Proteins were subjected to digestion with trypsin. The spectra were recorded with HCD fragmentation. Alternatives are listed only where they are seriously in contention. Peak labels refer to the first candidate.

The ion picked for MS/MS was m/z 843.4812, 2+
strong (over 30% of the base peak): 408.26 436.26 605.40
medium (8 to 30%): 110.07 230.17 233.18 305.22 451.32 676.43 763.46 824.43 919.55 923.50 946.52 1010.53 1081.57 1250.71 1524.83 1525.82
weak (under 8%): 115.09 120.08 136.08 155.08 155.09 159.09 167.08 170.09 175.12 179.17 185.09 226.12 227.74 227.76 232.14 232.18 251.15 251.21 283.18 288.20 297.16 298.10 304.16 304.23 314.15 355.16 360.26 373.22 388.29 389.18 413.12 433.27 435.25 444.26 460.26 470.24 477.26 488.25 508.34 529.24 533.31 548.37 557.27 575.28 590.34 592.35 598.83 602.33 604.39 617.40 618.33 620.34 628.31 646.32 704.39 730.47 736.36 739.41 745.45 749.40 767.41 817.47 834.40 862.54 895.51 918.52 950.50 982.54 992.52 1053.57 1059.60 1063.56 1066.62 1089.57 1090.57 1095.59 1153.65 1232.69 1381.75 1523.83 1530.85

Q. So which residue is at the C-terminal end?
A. K, lysine.

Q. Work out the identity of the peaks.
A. 120.08 immonium F | 155.08 internal-PG | 167.08 internal-PS-18 | 185.09 internal-PS | 226.12 internal-APG | 304.16 internal-FGV | 305.22 tag ion | 389.18 internal-PSFG | 408.26 a1 | 436.26 b1 | 451.32 y1 | 488.25 internal-PSFGV | 508.34 y2 | 533.31 b2 | 575.28 internal-PSFGVS | 592.35 a3 | 602.33 b3-18 | 605.40 y3 | 620.34 b3 | 676.43 y4 | 739.41 a4 | 745.45 y5-18 | 749.40 b4-18 | 763.46 y5 | 767.41 b4 | 824.43 b5 | 862.54 y6 | 895.51 a6 | 919.55 y7 | 923.50 b6 | 982.54 a7 | 992.52 b7-18 | 1010.53 b7 | 1053.57 a8 | 1063.56 b8-18 | 1066.62 y8 | 1081.57 b8 | 1153.65 y9 | 1232.69 y10-18 | 1250.71 y10

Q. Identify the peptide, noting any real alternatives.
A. [TMTpro]-MPSFGVSAPGK[TMTpro] 99%

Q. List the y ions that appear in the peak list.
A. y1, y2, y3, y4, y5, y6, y7, y8, y9 and y10.

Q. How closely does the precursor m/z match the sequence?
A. Against the calculated m/z of 843.4807, the error is +0.6 ppm.